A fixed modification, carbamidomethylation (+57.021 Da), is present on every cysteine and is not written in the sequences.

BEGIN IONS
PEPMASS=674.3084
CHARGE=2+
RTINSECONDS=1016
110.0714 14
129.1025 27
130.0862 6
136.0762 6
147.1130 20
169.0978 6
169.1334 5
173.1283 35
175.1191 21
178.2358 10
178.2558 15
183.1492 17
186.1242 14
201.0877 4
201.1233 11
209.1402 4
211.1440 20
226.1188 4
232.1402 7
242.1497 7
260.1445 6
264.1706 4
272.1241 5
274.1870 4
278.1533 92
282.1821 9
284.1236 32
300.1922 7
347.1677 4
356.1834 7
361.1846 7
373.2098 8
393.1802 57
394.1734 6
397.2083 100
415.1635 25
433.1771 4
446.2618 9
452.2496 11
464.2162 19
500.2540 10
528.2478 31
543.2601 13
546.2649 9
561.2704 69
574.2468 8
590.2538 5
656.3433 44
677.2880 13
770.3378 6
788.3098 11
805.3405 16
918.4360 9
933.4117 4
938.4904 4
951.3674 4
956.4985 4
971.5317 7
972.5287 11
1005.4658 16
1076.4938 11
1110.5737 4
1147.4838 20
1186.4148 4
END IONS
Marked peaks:
- 175.1191: y1 +R
- 361.1846: y3 +AD
- 590.2538: y6 +GGD
- 677.2880: y7 +S
- 805.3405: y8 +Q
- 918.4360: y9 +I
- 1005.4658: y10 +S
- 1076.4938: y11 +A
- 201.0877: b2 +EA
- 272.1241: b3 +A
- 788.3098: y8-NH3
- 394.1734: y8-H2O 2+
Assignment: EAAASIQSGGDADR, very likely
Modified residues: none; Molecular formula: C52H86N18O24; Precursor mass error: -3.0 ppm; Neutral mass: 1346.602 Da; Order not shown by the fragments: E1-A2, G9-D11, A12-D13

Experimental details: The sample was sourced from Moorella thermoacetica ATCC 39073. Protease for the digest: trypsin. Setup: Orbitrap Fusion Lumos, HCD.